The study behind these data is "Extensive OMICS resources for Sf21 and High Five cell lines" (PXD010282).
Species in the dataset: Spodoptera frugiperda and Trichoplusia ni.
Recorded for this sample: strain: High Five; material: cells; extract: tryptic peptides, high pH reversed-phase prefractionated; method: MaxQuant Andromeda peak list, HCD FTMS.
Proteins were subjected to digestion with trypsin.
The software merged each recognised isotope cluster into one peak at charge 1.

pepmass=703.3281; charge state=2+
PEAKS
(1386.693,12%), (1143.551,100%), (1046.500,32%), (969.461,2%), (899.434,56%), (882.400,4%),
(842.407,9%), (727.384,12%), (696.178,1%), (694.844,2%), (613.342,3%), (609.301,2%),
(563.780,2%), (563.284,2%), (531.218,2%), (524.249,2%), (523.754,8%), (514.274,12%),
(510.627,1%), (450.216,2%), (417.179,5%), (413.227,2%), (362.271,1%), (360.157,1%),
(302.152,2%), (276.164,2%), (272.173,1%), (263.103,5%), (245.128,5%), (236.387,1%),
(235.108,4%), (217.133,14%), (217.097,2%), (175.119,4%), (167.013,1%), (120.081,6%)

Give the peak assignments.
imm. F	120.081
y1	175.119
internal-PF-CO	217.133
a2	235.108
internal-PF	245.128
b2	263.103
y2	276.164
internal-PFG	302.152
b3	360.157
y3	413.227
internal-DPFG	417.179
y8²⁺	450.216
y4	514.274
y9²⁺	523.754
internal-PFGDN	531.218
y5	613.342
y6	727.384
y7	842.407
y8-NH3	882.400
y8	899.434
y9	1046.500
y10	1143.551

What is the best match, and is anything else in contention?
{"FDPFGDNVTHTR": 0.99}

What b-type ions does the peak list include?
b2 and b3.

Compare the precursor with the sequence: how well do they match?
The m/z calculates to 703.3284, so the error is -0.4 ppm.

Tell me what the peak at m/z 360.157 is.
The peak at m/z 360.157 belongs to b3, i.e. the first 3 residues (FDP), charge 1+.